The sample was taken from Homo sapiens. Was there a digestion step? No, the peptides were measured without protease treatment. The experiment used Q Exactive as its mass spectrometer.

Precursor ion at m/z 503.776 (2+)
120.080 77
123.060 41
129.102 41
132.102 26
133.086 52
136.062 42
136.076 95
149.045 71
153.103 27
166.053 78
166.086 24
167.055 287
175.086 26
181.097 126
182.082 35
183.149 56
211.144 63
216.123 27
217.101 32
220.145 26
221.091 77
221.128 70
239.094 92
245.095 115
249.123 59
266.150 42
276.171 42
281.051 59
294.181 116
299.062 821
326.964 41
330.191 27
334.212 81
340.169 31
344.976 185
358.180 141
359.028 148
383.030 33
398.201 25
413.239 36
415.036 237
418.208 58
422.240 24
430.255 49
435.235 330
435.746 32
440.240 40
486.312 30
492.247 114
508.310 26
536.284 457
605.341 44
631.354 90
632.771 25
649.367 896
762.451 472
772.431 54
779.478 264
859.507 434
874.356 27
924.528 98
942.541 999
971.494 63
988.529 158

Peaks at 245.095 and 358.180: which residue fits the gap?
That is a gap of 113.085, so it matches leucine or isoleucine (L/I) (residue mass 113.084).

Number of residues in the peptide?
Its length is 8 residues.

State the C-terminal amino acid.
Y, that is, tyrosine.

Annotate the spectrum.
182.08 y1, 435.24 y3, 536.28 y4, 649.37 y5, 762.45 y6, 859.51 y7, 430.26 y7++, 245.10 b2, 358.18 b3, 413.24 b7++, 418.21 y3-NH3, 631.35 y5-H2O, 181.10 b2-CH4SO, 294.18 b3-CH4SO, 340.17 b3-H2O, 508.31 b5-CH4SO, 217.10 a2, 136.08 Y immonium

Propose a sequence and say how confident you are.
M(ox)PLLTPRY, probability 0.99

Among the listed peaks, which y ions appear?
y1, y3, y4, y5, y6 and y7.

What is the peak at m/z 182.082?
Identity of m/z 182.082: y1 - the last residue (Y), charge 1+.

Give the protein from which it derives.
Kelch-like protein 12 (KLHL12, Q53G59), residues 224 to 231.